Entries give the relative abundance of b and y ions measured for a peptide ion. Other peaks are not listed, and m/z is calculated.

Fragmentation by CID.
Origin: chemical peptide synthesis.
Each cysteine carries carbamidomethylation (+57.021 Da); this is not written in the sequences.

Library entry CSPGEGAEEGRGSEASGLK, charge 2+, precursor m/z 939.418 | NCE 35
317.218 30 y3+
404.250 50 y4+
452.746 10 y9++
475.287 100 y5+
531.187 40 b5+
565.730 30 b11++
604.330 20 y6+
610.299 10 y12++
637.757 20 b13++
645.818 20 y13++
659.245 20 b7+
674.329 110 y14++
691.362 30 y7+
702.278 20 b14++
738.850 40 y15++
748.384 60 y8+
767.361 30 y16++
788.288 30 b8+
809.824 40 b17++
815.887 999 y17++
859.403 60 y18++
866.366 60 b18++
904.485 70 y9+
917.331 40 b9+
961.506 130 y10+
1090.549 120 y11+
1130.453 30 b11+
1187.475 10 b12+
1219.591 70 y12+
1290.628 20 y13+
1347.650 130 y14+
1403.549 60 b14+
1474.586 30 b15+
1476.693 20 y15+
1533.714 20 y16+
1561.618 20 b16+
1630.767 40 y17+
1731.724 20 b18+

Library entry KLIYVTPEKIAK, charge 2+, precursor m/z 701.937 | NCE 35
218.150 23 y2+
242.186 45 b2+
331.234 68 y3+
343.216 23 y6++
355.270 250 b3+
443.274 45 y8++
459.329 114 y4+
518.334 227 b4+
524.805 159 y9++
536.824 45 b9++
581.348 454 y10++
588.372 68 y5+
593.366 114 b10++
617.402 500 b5+
628.884 295 b11++
637.890 999 y11++
685.424 636 y6+
718.450 159 b6+
786.472 840 y7+
885.540 500 y8+
944.545 159 b8+
1048.604 749 y9+
1072.640 91 b9+
1161.688 454 y10+
1185.724 182 b10+
1256.761 204 b11+
1274.772 136 y11+

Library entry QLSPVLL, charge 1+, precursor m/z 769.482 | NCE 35
242.150 30 b2+
245.186 40 y2+
329.182 40 b3+
441.307 909 y4+
525.303 230 b5+
528.339 340 y5+
638.387 999 b6+

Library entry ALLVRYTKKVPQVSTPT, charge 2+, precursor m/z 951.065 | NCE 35
553.382 60 b5+
586.879 20 b10++
632.325 10 y6+
635.406 10 b11++
699.435 70 b12++
716.445 40 b6+
729.378 410 y7+
748.969 370 b13++
792.485 150 b14++
802.462 20 y14++
817.493 80 b7+
828.446 210 y8+
843.009 799 b15++
859.004 20 y15++
891.535 120 b16++
915.546 20 y16++
945.588 40 b8+
1073.683 310 b9+
1084.636 30 y10+
1172.751 999 b10+
1185.684 10 y11+
1269.804 20 b11+
1348.747 30 y12+
1397.863 40 b12+
1496.931 20 b13+
1685.011 30 b15+

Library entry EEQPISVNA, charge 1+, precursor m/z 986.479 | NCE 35
387.151 70 b3+
484.204 40 b4+
597.288 370 b5+
600.335 779 y6+
684.320 130 b6+
728.394 180 y7+
783.388 999 b7+
857.436 90 y8+
897.431 529 b8+

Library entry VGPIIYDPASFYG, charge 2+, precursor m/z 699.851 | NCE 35
239.103 150 y2+
367.234 90 b4+
386.171 80 y3+
473.203 70 y4+
480.318 180 b5+
544.240 40 y5+
641.293 460 y6+
643.381 749 b6+
756.320 679 y7+
758.408 509 b7+
855.461 20 b8+
919.383 230 y8+
926.498 150 b9+
1013.530 220 b10+
1032.467 180 y9+
1160.599 999 b11+
1242.604 50 y11+

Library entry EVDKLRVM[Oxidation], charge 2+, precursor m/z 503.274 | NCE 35
166.053 143 y1+
265.122 285 y2+
331.705 428 y5++
389.218 999 y6++
421.223 999 y3+
438.752 571 y7++
534.307 999 y4+
662.402 428 y5+
777.429 714 y6+

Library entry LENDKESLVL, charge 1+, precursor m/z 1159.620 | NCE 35
472.204 133 b4+
600.299 200 b5+
688.424 266 y6+
729.341 400 b6+
816.373 133 b7+
929.457 733 b8+
1028.526 999 b9+

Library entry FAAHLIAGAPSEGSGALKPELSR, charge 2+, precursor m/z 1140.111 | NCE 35
375.235 30 y3+
427.209 60 b4+
540.293 210 b5+
583.304 50 b12++
601.330 430 y5+
611.814 40 b13++
622.336 20 y12++
653.377 210 b6+
655.330 30 b14++
683.841 20 b15++
714.378 20 y14++
719.360 30 b16++
724.414 170 b7+
729.425 170 y6+
749.897 10 y15++
775.902 20 b17++
778.407 10 y16++
781.436 120 b8+
813.926 10 y17++
839.949 40 b18++
842.509 60 y7+
852.473 589 b9+
870.468 30 y18++
913.547 30 y8+
927.010 50 y19++
949.525 40 b10+
952.997 30 b20++
970.568 90 y9+
995.539 180 y20++
1009.539 50 b21++
1031.058 80 y21++
1036.557 50 b11+
1053.055 20 b22++
1057.600 80 y10+
1066.577 20 y22++
1114.621 260 y11+
1165.600 80 b12+
1222.621 20 b13+
1243.664 40 y12+
1309.654 30 b14+
1330.696 40 y13+
1366.675 30 b15+
1427.749 999 y14+
1437.712 30 b16+
1498.786 150 y15+
1550.796 130 b17+
1555.807 460 y16+
1626.845 440 y17+
1678.891 290 b18+
1739.929 200 y18+
1775.944 10 b19+
1853.013 50 y19+
1904.986 10 b20+